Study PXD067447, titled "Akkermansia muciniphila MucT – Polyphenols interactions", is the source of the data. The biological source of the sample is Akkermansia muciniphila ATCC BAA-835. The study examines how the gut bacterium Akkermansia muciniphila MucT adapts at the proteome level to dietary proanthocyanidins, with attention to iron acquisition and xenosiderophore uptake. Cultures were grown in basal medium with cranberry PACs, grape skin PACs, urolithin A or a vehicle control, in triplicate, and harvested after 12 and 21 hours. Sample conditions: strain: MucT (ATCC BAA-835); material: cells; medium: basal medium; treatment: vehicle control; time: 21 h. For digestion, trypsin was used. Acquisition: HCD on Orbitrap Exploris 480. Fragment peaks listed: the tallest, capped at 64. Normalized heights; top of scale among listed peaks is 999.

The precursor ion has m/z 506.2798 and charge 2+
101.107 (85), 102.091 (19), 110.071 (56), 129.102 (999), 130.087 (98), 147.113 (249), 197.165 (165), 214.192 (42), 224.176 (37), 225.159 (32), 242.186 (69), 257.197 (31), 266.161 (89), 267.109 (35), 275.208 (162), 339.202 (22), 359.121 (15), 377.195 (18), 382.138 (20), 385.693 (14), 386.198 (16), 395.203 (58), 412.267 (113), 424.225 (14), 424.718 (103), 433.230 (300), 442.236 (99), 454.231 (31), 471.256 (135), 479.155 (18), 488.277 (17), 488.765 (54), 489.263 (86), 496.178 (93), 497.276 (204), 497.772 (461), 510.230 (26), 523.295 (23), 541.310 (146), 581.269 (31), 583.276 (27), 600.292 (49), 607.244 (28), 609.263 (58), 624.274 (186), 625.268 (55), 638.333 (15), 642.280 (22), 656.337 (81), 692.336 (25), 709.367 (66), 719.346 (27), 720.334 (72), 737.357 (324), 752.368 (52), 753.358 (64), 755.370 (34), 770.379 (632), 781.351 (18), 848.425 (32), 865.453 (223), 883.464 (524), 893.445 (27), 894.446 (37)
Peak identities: {"147.113": "y1", "275.208": "y2", "412.267": "y3", "541.310": "y4", "656.337": "y5", "770.379": "y6", "385.693": "y6^2+", "883.464": "y7", "442.236": "y7^2+", "242.186": "b2", "471.256": "b4", "737.357": "b6", "865.453": "b7", "433.230": "b7^2+", "129.102": "y1-18", "130.087": "y1-17", "257.197": "y2-18", "523.295": "y4-18", "752.368": "y6-18", "753.358": "y6-17", "224.176": "b2-18", "225.159": "b2-17", "339.202": "b3-17", "454.231": "b4-17", "583.276": "b5-17", "719.346": "b6-18", "720.334": "b6-17", "848.425": "b7-17", "424.225": "b7-18^2+", "424.718": "b7-17^2+", "101.107": "a1", "214.192": "a2", "709.367": "a6", "497.276": "prec-18^2+", "497.772": "prec-17^2+", "266.161": "internal HK", "267.109": "internal EH", "359.121": "internal NDE", "377.195": "internal EHK-18", "382.138": "internal DEH", "395.203": "internal EHK", "496.178": "internal NDEH", "510.230": "internal DEHK", "110.071": "imm(H)"}
Top hit: KINDEHKK [90%]
Mods: none | Chemical formula: C43H74N14O14 | Theoretical neutral mass: 1010.5509 Da | Backbone bonds with an ion: 7 of 7 | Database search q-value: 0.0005 | Protein's organism: Akkermansia muciniphila | Measured neutral mass: 1010.545 Da | Stretches of unproven order: none